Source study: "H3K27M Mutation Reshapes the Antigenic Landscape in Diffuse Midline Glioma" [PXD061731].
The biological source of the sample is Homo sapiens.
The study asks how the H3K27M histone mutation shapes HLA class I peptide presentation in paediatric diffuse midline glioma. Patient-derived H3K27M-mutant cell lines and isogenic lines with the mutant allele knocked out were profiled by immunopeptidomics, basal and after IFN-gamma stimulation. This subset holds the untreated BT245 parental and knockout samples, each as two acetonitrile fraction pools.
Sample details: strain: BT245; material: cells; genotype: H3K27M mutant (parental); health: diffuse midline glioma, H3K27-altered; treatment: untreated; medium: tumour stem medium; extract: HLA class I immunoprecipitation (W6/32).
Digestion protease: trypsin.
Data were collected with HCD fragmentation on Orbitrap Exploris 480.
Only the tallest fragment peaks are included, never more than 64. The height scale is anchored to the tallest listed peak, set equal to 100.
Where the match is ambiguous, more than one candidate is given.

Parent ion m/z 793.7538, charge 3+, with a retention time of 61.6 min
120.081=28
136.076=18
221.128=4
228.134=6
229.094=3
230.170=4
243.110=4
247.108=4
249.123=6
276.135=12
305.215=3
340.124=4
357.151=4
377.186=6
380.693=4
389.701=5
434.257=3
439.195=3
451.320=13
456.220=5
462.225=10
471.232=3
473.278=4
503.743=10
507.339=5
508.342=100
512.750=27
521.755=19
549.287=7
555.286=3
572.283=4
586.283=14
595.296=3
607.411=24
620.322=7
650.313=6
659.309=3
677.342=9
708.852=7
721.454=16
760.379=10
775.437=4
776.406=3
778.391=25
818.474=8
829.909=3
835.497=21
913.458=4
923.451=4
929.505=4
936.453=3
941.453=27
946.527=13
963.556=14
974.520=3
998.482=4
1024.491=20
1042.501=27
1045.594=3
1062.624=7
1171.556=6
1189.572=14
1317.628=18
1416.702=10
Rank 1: [TMTpro]-Q[Deamidated]DAGTYTFQVQNNVGK[TMTpro]
How sure: 99%
Chemical formula: C92[13C]14H165N23[15N]4O34
Calculated monoisotopic mass: 2378.2363 Da
Explained intensity: 75%
Bond coverage: 15 of 15
Species: Homo sapiens
Measured neutral mass: 2378.240 Da
Stretches of unproven order: none
Ion assignments:
| m/z | ion |
|---|---|
| 451.320 | y1 +K[TMTpro] |
| 508.342 | y2 +G |
| 607.411 | y3 +V |
| 721.454 | y4 +N |
| 835.497 | y5 +N |
| 963.556 | y6 +Q |
| 1062.624 | y7 +V |
| 434.257 | b1 +[TMTpro]-Q[Deamidated] |
| 549.287 | b2 +D |
| 620.322 | b3 +A |
| 677.342 | b4 +G |
| 778.391 | b5 +T |
| 941.453 | b6 +Y |
| 1042.501 | b7 +T |
| 1189.572 | b8 +F |
| 1317.628 | b9 +Q |
| 1416.702 | b10 +V |
| 818.474 | y5-NH3 |
| 946.527 | y6-NH3 |
| 1045.594 | y7-NH3 |
| 760.379 | b5-H2O |
| 923.451 | b6-H2O |
| 1024.491 | b7-H2O |
| 1171.556 | b8-H2O |
| 913.458 | a6 |
| 221.128 | int TF-CO |
| 228.134 | int QV |
| 229.094 | int NN |
| 243.110 | int QN |
| 249.123 | int TF |
| 276.135 | int FQ |
| 357.151 | int QNN |
| 377.186 | int TFQ |
| 456.220 | int VQNN |
| 120.081 | imm(F) |
| 136.076 | imm(Y) |
| 305.215 | cleaved tag |